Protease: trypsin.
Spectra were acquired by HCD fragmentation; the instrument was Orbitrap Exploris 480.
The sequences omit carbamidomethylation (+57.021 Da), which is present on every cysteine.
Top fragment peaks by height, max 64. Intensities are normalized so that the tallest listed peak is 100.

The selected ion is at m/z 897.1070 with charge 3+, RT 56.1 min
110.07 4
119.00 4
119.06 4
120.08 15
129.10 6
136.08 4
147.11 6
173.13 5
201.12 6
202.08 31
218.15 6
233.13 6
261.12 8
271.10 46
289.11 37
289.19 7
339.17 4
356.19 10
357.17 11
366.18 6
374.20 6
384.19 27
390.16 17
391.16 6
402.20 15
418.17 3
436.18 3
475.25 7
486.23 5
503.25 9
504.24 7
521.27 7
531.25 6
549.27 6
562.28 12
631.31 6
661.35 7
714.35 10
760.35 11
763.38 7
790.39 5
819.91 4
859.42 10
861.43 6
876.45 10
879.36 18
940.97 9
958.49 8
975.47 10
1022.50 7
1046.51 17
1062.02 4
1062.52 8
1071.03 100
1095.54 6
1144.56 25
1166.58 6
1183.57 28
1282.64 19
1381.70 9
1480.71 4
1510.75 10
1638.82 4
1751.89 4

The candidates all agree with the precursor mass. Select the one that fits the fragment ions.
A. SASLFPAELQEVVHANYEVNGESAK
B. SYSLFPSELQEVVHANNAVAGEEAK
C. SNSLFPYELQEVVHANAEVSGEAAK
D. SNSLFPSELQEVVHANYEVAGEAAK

C. Count the b and y ions that match: 2 for A, 3 for B, 25 for C and 14 for D.

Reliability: confident, 99%
Peak identities: 110.07 (imm H), 120.08 (imm F), 129.10 (y1-H2O), 136.08 (imm Y), 147.11 (y1), 201.12 (y2-NH3), 202.08 (b2), 218.15 (y2), 261.12 (a3), 271.10 (b3-H2O), 289.11 (b3), 289.19 (y3), 339.17 (int QEV-H2O), 357.17 (int QEV), 374.20 (a4), 384.19 (b4-H2O), 390.16 (int PYE), 402.20 (b4), 475.25 (y5), 521.27 (a5), 531.25 (b5-H2O), 549.27 (b5), 562.28 (y6), 631.31 (int PYELQ), 661.35 (y7), 760.35 (int PYELQE), 790.39 (y8), 819.91 (y16^2), 861.43 (y9), 876.45 (y17^2), 940.97 (y18^2), 975.47 (y10), 1022.50 (y19^2), 1046.51 (y11), 1062.02 (y20-H2O^2), 1062.52 (y20-NH3^2), 1071.03 (y20^2), 1144.56 (y21^2), 1183.57 (y12), 1282.64 (y13), 1381.70 (y14), 1510.75 (y15), 1751.89 (y17)